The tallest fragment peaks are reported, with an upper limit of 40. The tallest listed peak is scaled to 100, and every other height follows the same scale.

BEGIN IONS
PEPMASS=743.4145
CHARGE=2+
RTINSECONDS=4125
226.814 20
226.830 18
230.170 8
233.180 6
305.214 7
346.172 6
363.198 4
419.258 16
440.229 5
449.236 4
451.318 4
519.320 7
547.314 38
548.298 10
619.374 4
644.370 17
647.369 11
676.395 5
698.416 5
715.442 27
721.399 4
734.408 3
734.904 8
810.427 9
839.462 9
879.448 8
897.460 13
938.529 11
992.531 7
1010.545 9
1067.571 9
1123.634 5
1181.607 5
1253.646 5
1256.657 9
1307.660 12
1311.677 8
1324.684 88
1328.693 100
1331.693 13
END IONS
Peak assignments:
363.198	y(3)
676.395	y(6)
839.462	y(7)
938.529	y(8)
1067.571	y(9)
419.258	b(1)
548.298	b(2)
647.369	b(3)
810.427	b(4)
897.460	b(5)
1010.545	b(6)
1123.634	b(7)
346.172	y(3)-NH3
879.448	b(5)-H2O
992.531	b(6)-H2O
619.374	a(3)
734.408	prec-H2O^2
734.904	prec-NH3^2
305.214	whole tag
Proposed sequence: (tmtpro)-NEVYSLISTR [99%]
Monoisotopic mass: 1484.8159 Da
Matched intensity: 27%
Protein match: DUF4423 domain-containing protein (Bd2625, Q6MJZ1)

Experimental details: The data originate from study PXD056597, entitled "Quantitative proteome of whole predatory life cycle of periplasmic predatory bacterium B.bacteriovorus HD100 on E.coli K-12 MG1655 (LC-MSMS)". The sample material stems from Bdellovibrio bacteriovorus HD100. Sample details: strain: HD100 and K-12 MG1655; material: cell pellet; genotype: wild type; medium: Ca/HEPES buffer. Proteins were proteolysed with trypsin. Spectra from Orbitrap Fusion Lumos.